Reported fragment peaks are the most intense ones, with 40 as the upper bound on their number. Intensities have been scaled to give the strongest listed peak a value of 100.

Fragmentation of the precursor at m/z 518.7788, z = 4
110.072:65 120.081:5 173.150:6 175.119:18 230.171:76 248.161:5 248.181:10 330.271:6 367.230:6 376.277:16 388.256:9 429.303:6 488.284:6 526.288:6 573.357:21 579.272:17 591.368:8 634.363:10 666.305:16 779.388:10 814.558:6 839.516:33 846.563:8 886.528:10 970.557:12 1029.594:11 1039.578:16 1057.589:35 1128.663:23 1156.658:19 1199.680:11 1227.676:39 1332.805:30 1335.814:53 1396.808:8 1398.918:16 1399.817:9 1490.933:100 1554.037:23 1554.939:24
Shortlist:
  (+229.16)-HK(+229.16)N(+0.98)MSVHLSPC(+57.02)FR [99%]
Mods: a TMT 6/10/11-plex tag on the N-terminus, a TMT 6/10/11-plex tag on K2, deamidation on N3 and carbamidomethylation on C11; Formula: C85[13C]8H148N24[15N]2O23S2; Calculated monoisotopic mass: 2071.0861 Da; Precursor error: -0.0 ppm; Explained intensity: 45%; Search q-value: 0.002; Source protein: Small ribosomal subunit protein uS17 (RPS11, P62280); Location: 106-118; Organism: Homo sapiens; Observed mass: 2071.086 Da; Order not fixed by the main ion series: K2-N3, P10-F12
Identified fragments: 175.119 y1 | 579.272 y4 | 666.305 y5 | 779.388 y6 | 367.230 b1 | 839.516 b3 | 970.557 b4 | 1057.589 b5 | 1156.658 b6 | 1039.578 b5-H2O | 1029.594 a5 | 1128.663 a6 | 110.072 immonium H | 120.081 immonium F | 230.171 whole tag

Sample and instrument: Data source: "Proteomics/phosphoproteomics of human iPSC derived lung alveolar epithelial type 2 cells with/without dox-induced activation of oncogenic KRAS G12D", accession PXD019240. The sample was taken from Homo sapiens. The digestion used trypsin. Instrument = Q Exactive HF-X. These are deconvoluted peaks, so an ion of higher charge, the precursor included, can appear at its 1+ m/z.